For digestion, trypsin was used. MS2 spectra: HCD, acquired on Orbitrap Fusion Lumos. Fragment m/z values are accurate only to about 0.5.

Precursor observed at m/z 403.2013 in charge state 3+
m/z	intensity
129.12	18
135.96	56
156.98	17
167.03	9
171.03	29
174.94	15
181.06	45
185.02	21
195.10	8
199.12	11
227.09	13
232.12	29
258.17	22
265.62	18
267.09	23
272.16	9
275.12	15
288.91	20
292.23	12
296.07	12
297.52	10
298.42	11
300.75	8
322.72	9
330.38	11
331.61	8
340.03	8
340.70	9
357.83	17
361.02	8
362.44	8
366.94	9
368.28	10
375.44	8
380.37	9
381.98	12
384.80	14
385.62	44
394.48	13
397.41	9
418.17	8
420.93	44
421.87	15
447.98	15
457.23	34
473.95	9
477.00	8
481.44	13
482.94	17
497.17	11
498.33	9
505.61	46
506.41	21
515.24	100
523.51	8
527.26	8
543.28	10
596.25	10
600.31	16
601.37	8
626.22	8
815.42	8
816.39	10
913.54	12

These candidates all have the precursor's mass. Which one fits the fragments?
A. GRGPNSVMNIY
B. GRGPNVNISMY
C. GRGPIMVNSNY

GRGPIMVNSNY (C). b and y ions that find a matching peak: 5 for A, 4 for B and 8 for C.

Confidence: fairly confident
Assigned peaks:
135.96 Imm-Y
296.07 y_2
368.28 b_4
397.41 p-H2O+++
457.23 b_9++
481.44 b_5
497.17 y_4
596.25 y_5